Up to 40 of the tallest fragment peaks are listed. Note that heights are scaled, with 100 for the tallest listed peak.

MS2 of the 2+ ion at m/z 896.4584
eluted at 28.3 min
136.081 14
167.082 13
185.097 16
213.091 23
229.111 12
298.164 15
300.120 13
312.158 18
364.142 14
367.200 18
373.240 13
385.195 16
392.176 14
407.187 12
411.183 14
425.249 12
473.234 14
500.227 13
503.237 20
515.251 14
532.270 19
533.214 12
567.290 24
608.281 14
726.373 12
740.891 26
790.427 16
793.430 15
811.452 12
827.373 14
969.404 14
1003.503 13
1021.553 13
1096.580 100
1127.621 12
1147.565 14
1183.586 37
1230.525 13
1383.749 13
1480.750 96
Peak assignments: 726.373 [y7], 1096.580 [y11], 1183.586 [y12], 1383.749 [y14], 1480.750 [y15], 740.891 [y15²⁺], 790.427 [y16²⁺], 213.091 [b2], 312.158 [b3], 793.430 [b8], 185.097 [a2]
Putative IDs:
* DPVPSLSPATTGALISHE - strong
Molecular formula: C78H126N20O28
Mass error: -1.6 ppm
Matched intensity: 47%
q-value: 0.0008
From protein: Huntingtin (HTT, P42858)
Location: 2578-2595
Precursor neutral mass: 1790.902 Da

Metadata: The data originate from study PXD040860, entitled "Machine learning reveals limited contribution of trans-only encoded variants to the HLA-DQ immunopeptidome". The biological source of the sample is Homo sapiens. Experimental condition: run type: fraction series; strain: IHW09052; material: HLA-homozygous B lymphoblastoid cells; medium: RPMI with 15% fetal bovine serum and sodium pyruvate; extract: HLA-DQ-bound peptides (SPVL3 antibody affinity eluate); fraction: RP-HPLC fraction 22. Was there a digestion step? No, the peptides were measured without protease treatment. The instrument in this experiment was TripleTOF 5600.